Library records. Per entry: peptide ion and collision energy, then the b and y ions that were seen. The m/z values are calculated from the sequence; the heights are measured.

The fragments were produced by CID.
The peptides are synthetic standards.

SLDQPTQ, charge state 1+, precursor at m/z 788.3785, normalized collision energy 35
248.124	4	y2
316.150	3	b3
345.177	100	y3
444.209	14	b4
473.235	9	y4
541.262	6	b5
588.262	9	y5
642.309	28	b6

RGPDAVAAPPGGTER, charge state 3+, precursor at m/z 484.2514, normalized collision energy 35
298.661	3	b6^2+
308.656	1	y6^2+
334.180	24	b7^2+
357.182	100	y7^2+
369.698	57	b8^2+
392.701	12	y8^2+
418.225	7	b9^2+
426.210	5	b4
428.220	3	y9^2+
462.231	3	y4
466.751	17	b10^2+
477.754	8	y10^2+
495.262	1	b11^2+
497.247	2	b5
596.315	8	b6
616.305	10	y6
638.818	2	b14^2+
647.823	71	y14^2+
667.352	18	b7
713.358	50	y7
738.389	46	b8
784.395	4	y8
855.432	1	y9

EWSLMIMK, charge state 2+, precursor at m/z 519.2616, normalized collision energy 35
147.113	3	y1
261.643	2	y4^2+
278.153	71	y2
316.129	5	b2
361.701	3	y6^2+
391.237	100	y3
454.740	2	y7^2+
635.362	18	y5
647.286	1	b5
722.394	54	y6
760.370	1	b6

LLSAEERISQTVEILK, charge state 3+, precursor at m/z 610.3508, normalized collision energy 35
227.175	6	b2
500.277	2	b9^2+
502.324	1	y4
564.306	2	b10^2+
593.861	2	y10^2+
601.392	3	y5
658.383	5	y11^2+
702.440	3	y6
722.904	7	y12^2+
758.422	7	y13^2+
801.938	100	y14^2+
830.498	2	y7
858.481	5	y15^2+
917.530	1	y8

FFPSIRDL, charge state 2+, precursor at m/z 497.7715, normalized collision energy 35
295.144	36	b2
350.703	100	y6^2+
403.230	1	y3
424.237	2	y7^2+
432.224	4	b7^2+
479.229	3	b4
603.346	3	y5
700.399	94	y6
863.441	1	b7

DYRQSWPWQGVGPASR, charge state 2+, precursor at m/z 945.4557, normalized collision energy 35
487.262	1	y5
643.352	2	y7
771.411	1	y8
806.411	2	y14^2+
814.884	1	b14^2+
836.369	2	b6
887.942	100	y15^2+
1054.543	7	y10
1240.622	2	y11
1247.559	1	b9
1327.654	2	y12
1403.649	1	b11
1455.713	2	y13

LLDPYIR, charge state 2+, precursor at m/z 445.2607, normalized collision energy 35
227.175	30	b2
332.177	5	y5^2+
342.202	25	b3
548.319	37	y4
663.346	100	y5
715.403	1	b6
776.430	3	y6

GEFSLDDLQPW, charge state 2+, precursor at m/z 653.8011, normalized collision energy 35
187.071	1	b2
205.097	7	y1
302.150	91	y2
334.140	2	b3
421.172	5	b4
430.208	10	y3
534.256	19	b5
543.293	4	y4
764.310	13	b7
773.346	15	y6
877.394	29	b8
886.430	5	y7
973.463	3	y8
1005.452	100	b9
1120.531	3	y9

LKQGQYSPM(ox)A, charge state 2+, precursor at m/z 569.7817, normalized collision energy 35
237.090	11	y2
242.186	19	b2
334.143	100	y3
359.698	2	b6^2+
370.245	10	b3
403.214	3	b7^2+
421.175	68	y4
427.266	8	b4
451.740	3	b8^2+
513.240	8	y9^2+
525.258	49	b9^2+
555.325	42	b5
584.238	13	y5
712.297	7	y6
718.388	77	b6
769.319	11	y7
805.420	89	b7
897.377	66	y8
902.473	6	b8
1025.472	2	y9

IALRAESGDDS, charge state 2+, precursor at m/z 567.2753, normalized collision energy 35
185.128	6	b2
221.077	6	y2
298.213	1	b3
336.104	1	y3
393.125	4	y4
454.314	9	b4
457.241	5	b9^2+
475.215	3	y9^2+
480.157	21	y5
510.733	1	y10^2+
514.754	100	b10^2+
525.351	6	b5
609.200	3	y6
654.393	42	b6
680.237	6	y7
741.425	17	b7
798.447	7	b8
836.338	5	y8
913.474	22	b9
949.422	17	y9
1020.459	3	y10
1028.501	5	b10